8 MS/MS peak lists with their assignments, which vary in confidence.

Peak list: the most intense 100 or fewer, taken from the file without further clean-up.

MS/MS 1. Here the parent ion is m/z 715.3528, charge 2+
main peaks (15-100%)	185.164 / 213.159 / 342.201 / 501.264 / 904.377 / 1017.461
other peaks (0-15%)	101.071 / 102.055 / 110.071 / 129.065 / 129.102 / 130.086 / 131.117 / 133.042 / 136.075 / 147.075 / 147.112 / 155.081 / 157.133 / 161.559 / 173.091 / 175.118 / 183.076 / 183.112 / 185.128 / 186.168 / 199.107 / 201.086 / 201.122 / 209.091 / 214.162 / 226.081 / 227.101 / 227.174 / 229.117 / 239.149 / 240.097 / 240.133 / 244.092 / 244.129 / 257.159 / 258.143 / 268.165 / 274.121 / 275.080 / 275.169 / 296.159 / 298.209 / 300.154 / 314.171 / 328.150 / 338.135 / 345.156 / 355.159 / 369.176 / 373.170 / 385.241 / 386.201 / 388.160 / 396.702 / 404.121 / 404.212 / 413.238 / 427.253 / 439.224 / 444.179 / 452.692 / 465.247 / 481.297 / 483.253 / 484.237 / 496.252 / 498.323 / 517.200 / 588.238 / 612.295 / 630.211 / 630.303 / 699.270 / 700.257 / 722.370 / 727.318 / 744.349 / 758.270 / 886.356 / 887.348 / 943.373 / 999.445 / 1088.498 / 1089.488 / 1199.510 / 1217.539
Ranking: unassigned

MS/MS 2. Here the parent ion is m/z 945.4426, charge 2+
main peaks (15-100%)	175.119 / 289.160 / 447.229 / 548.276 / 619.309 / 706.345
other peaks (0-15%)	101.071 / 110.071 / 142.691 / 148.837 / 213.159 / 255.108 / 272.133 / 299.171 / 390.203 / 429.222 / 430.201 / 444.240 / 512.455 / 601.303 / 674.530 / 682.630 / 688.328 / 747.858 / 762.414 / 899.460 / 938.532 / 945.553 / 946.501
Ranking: no peptide assigned

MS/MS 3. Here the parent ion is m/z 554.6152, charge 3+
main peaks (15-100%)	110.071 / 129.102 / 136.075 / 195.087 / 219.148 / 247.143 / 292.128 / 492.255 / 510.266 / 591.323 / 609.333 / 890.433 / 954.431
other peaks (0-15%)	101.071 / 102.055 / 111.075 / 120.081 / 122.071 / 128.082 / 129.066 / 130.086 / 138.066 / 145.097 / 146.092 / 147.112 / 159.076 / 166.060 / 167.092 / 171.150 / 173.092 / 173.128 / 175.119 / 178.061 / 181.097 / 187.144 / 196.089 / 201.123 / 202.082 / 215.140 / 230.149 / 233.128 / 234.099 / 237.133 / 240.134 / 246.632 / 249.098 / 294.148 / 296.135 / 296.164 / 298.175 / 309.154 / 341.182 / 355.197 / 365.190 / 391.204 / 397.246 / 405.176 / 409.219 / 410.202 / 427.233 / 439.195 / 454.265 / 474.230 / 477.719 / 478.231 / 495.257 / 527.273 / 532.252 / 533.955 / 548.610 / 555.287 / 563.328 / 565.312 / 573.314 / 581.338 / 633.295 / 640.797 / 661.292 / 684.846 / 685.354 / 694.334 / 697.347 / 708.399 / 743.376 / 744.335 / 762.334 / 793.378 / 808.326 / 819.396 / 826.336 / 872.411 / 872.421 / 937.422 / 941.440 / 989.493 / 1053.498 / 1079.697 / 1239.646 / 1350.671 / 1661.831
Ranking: no reliable match

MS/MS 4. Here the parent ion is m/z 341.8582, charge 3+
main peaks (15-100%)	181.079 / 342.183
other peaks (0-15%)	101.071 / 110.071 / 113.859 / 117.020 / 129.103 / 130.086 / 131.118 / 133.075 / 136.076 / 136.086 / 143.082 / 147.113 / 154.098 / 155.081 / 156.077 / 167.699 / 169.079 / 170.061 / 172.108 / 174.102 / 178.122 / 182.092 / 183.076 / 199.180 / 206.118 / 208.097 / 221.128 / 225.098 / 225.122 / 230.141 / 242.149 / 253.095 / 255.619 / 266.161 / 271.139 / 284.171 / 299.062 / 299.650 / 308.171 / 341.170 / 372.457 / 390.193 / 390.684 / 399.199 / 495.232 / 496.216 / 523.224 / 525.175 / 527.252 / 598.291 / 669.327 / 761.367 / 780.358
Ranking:
1. ILQAAQN[+0.9840]HK [85%]
2. ILQAAQ[+0.9840]NHK [10%]
Localization is not certain.
PTMs: deamidation on N7
Chemical formula: C44H74N14O14
Mass error: +1.8 ppm
Explained intensity: 29%
Backbone bonds with an ion: 6 of 8
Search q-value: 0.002
Protein match: Phosphoacetylglucosamine mutase (DASC09_017460, A0AAV5QIB9)
Annotated peaks (top candidate): [(147.113, "y1"), (284.171, "y2"), (399.199, "y3"), (527.252, "y4"), (598.291, "y5"), (299.650, "y5²⁺"), (669.327, "y6"), (129.103, "y1-H2O"), (130.086, "y1-NH3"), (266.161, "y2-H2O"), (255.619, "y4-NH3²⁺"), (780.358, "y7-NH3"), (390.684, "y7-NH3²⁺"), (199.180, "a2"), (271.139, "internal-QAA"), (101.071, "immonium Q"), (110.071, "immonium H")]

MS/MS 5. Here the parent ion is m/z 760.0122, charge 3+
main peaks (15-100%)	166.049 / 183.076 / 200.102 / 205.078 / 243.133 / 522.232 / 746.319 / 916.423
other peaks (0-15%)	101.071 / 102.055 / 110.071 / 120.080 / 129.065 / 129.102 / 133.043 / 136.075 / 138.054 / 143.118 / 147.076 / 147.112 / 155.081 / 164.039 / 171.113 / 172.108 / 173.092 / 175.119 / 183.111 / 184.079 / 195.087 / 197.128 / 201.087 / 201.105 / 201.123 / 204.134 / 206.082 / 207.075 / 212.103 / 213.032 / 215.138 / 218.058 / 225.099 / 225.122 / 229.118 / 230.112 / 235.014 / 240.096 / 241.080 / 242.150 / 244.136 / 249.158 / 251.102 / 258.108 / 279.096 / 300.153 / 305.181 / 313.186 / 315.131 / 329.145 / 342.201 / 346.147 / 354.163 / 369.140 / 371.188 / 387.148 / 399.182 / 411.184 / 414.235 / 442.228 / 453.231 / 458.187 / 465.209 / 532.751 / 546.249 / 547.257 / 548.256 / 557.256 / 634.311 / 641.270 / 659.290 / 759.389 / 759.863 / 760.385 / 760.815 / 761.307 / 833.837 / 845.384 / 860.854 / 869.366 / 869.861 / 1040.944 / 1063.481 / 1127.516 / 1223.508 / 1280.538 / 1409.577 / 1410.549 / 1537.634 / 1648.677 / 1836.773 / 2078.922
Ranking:
1. AQIQ[+0.9840]VAEQEGC[+57.0215]FAVSHGC[+57.0215]TGK [90%]
PTMs: deamidation on Q4, carbamidomethylation on C11 and carbamidomethylation on C18
Chemical formula: C94H148N28O34S2
Mass error: -0.3 ppm
Explained intensity: 75%
Backbone bonds with an ion: 19 of 20
Protein match: Argininosuccinate synthase (DASC09_049070, A0AAV5QT51)
Annotated peaks: [(147.112, "y1"), (204.134, "y2"), (305.181, "y3"), (465.209, "y4"), (522.232, "y5"), (659.290, "y6"), (746.319, "y7"), (845.384, "y8"), (916.423, "y9"), (1063.481, "y10"), (1223.508, "y11"), (1280.538, "y12"), (1409.577, "y13"), (1537.634, "y14"), (833.837, "y15²⁺"), (869.366, "y16²⁺"), (1836.773, "y17"), (2078.922, "y19"), (200.102, "b2"), (313.186, "b3"), (442.228, "b4"), (129.102, "y1-H2O"), (641.270, "y6-H2O"), (1648.677, "y15-H2O"), (860.854, "y16-NH3²⁺"), (183.076, "b2-NH3"), (172.108, "a2"), (143.118, "internal-VA-CO"), (171.113, "internal-VA"), (173.092, "internal-AE-CO"), (195.087, "internal-HG"), (201.087, "internal-AE"), (201.123, "internal-Q[+0.9840]V-CO"), (215.138, "internal-IQ[+0.9840]-CO"), (218.058, "internal-GC[+57.0215]"), (225.099, "internal-SH"), (229.118, "internal-Q[+0.9840]V"), (230.112, "internal-EQ-CO"), (240.096, "internal-EQ-H2O"), (242.150, "internal-QI"), (243.133, "internal-IQ[+0.9840]"), (258.108, "internal-EQ"), (300.153, "internal-Q[+0.9840]VA"), (329.145, "internal-AEQ"), (342.201, "internal-IQ[+0.9840]V"), (369.140, "internal-EQE-H2O"), (371.188, "internal-QIQ[+0.9840]"), (387.148, "internal-EQE"), (458.187, "internal-AEQE"), (101.071, "immonium Q"), (102.055, "immonium E"), (110.071, "immonium H"), (120.080, "immonium F"), (133.043, "immonium C(cam)"), (184.079, "b2-NH3+i"), (201.105, "b2+i"), (244.136, "internal-IQ[+0.9840]+i"), (869.861, "y16²⁺+i")]

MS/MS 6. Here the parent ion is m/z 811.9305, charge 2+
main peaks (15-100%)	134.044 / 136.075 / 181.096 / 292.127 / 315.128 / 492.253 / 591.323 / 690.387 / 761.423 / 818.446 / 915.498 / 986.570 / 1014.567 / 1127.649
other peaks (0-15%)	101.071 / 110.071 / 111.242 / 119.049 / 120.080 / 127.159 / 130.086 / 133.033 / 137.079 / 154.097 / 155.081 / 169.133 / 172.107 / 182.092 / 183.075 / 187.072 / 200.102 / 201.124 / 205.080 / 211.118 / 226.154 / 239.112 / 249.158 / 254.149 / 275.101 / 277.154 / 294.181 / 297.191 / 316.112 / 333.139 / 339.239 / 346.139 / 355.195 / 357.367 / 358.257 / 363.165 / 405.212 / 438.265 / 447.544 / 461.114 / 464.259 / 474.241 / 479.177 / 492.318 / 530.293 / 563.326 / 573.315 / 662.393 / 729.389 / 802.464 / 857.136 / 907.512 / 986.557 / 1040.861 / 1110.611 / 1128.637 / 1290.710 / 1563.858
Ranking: unassigned

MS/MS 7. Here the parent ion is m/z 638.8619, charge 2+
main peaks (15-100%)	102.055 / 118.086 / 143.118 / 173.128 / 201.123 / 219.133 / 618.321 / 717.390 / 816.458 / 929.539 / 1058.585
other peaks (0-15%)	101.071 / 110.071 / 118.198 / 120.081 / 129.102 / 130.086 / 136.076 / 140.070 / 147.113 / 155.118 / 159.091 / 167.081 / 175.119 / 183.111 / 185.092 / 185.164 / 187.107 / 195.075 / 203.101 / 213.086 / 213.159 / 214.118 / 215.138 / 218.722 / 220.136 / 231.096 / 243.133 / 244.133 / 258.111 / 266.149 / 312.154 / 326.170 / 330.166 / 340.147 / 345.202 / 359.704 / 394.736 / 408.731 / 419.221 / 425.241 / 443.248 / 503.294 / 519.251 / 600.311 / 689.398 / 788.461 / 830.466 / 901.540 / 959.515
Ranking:
1. VGGFKD[+14.0157]VVLETV [50%]
2. VGGFK[+14.0157]DVVLETV [40%]
Localization is not certain.
Protein match: Small ribosomal subunit protein eS1 (RPS1, A0AAV5QIK4)
Annotated peaks (top candidate): [(118.086, "y1"), (219.133, "y2"), (214.118, "b3"), (618.321, "b6"), (717.390, "b7"), (816.458, "b8"), (408.731, "b8²⁺"), (929.539, "b9"), (1058.585, "b10"), (201.123, "y2-H2O"), (330.166, "y3-H2O"), (443.248, "y4-H2O"), (600.311, "b6-H2O"), (129.102, "a2"), (689.398, "a7"), (788.461, "a8"), (901.540, "a9"), (185.164, "internal-VL-CO"), (203.101, "internal-ET-CO"), (213.086, "internal-ET-H2O"), (213.159, "internal-VL"), (215.138, "internal-LE-CO"), (231.096, "internal-ET"), (243.133, "internal-LE"), (102.055, "immonium E"), (120.081, "immonium F"), (220.136, "y2+i")]

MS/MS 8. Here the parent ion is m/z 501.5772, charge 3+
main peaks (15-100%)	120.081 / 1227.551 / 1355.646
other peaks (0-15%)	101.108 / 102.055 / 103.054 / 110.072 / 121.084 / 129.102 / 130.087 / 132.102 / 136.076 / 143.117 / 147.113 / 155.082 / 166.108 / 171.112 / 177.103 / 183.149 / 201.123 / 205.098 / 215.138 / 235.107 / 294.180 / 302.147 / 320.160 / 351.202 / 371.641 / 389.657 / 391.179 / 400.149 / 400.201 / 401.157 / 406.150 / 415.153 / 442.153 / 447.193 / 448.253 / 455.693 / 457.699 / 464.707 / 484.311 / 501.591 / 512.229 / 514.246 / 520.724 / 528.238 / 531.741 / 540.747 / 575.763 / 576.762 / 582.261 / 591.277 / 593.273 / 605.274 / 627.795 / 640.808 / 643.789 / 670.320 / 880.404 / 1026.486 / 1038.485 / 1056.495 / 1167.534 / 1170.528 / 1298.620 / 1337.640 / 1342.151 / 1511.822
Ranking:
1. FGLEGAESLIPGFK with a calcium ion in place of two protons (+37.947 Da); the site is not settled [90%]
Protein match: 2-oxoglutarate dehydrogenase, mitochondrial (DASC09_060480, A0AAV5QVJ2)
Annotated peaks: [(147.113, "y1"), (294.180, "y2"), (351.202, "y3"), (448.253, "y4"), (1056.495, "y10"), (593.273, "y11²⁺"), (1298.620, "y12"), (1355.646, "y13"), (205.098, "b2"), (129.102, "y1-H2O"), (130.087, "y1-NH3"), (1038.485, "y10-H2O"), (1167.534, "y11-H2O"), (640.808, "y12-H2O²⁺"), (1337.640, "y13-H2O"), (177.103, "a2"), (143.117, "internal-GL-CO"), (155.082, "internal-PG"), (171.112, "internal-GL"), (201.123, "internal-SL"), (302.147, "internal-PGF"), (101.108, "immonium K"), (102.055, "immonium E"), (120.081, "immonium F"), (121.084, "immonium F+i")]

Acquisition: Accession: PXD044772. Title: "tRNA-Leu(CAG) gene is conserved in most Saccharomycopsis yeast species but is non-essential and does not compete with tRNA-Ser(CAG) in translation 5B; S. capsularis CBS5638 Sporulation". Sample from Saccharomycopsis capsularis. Peptides were produced with trypsin as the protease. Which instrument? Q Exactive. Fragments with a clear isotope pattern were recalculated as singly charged ions.